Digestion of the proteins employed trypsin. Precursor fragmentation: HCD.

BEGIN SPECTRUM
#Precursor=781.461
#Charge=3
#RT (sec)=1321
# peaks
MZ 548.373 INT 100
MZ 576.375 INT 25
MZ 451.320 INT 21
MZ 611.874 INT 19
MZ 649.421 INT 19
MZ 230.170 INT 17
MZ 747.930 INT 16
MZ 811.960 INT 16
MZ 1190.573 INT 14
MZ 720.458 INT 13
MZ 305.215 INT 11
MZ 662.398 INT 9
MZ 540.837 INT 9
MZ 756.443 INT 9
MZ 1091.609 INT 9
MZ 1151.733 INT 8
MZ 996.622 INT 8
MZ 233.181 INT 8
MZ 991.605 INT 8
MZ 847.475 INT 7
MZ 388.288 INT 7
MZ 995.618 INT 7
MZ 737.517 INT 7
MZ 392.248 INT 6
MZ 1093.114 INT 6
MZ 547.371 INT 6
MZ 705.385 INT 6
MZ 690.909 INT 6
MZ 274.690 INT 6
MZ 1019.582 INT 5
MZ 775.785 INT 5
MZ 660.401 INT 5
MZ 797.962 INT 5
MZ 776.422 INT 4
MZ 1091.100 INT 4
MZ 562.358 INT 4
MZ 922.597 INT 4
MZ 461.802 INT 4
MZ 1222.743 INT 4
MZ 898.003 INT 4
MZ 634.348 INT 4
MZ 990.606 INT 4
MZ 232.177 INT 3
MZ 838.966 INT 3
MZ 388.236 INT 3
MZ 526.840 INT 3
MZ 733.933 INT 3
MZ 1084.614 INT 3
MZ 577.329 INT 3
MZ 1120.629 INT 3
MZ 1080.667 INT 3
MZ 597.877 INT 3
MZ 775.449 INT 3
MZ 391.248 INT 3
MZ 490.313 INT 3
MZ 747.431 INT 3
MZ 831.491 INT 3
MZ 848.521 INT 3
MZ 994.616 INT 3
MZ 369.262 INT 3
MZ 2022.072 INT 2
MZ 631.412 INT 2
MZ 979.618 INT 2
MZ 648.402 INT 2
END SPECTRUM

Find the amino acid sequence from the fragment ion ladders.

The neutral mass calculated from the precursor m/z 781.461 and charge 3+ is 2341.361 Da.

y fragments, read from the C-terminus, starting with one water and one proton (19.018):
y1 451.320: +432.302 = K(+304.21)
y2 548.373: +97.053 = P
y3 649.421: +101.048 = T
y4 720.458: +71.037 = A
y5 848.521: +128.063 = Q
y7 1019.582: +171.061 = possibly G + N
y8 1120.629: +101.047 = T
Whole peptide (MH+) minus the last y ion: 1221.74 = unidentified residues

The b series is read from the N-terminus and starts from a proton (1.007):
b1 737.517: +736.510 = K(+304.21) with the terminal +304.21
b3 922.597: +185.080 = possibly A + N, or G + Q
b4 979.618: +57.021 = G
b5 1080.667: +101.049 = T
b7 1222.743: +142.076 = possibly A + A

Partial sequence: [TMTpro]-K[TMTpro]{185.080}GT{142.076}T{171.061}QATPK[TMTpro].

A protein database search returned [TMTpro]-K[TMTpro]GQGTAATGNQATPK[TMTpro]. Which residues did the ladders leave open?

GQ weighs 185.080, for the gap of 185.080.
AA weighs 142.074, for the gap of 142.076.
GN weighs 171.064, for the gap of 171.061.
Its calculated mass is 2341.354 Da, and the precursor gives 2341.361.

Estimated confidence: 99%
Assigned peaks: 274.690 (y2++), 305.215 (whole tag), 369.262 (b1++), 451.320 (y1), 461.802 (b3++), 490.313 (b4++), 540.837 (b5++), 548.373 (y2), 611.874 (b7++), 631.412 (y3-H2O), 649.421 (y3), 662.398 (b8++), 690.909 (b9++), 720.458 (y4), 737.517 (b1), 747.930 (b10++), 775.449 (precursor-H2O+++), 775.785 (precursor-NH3+++), 811.960 (b11++), 831.491 (y5-NH3), 838.966 (b12-NH3++), 847.475 (b12++), 848.521 (y5), 898.003 (b13++), 922.597 (b3), 979.618 (b4), 1019.582 (y7), 1080.667 (b5), 1120.629 (y8), 1222.743 (b7)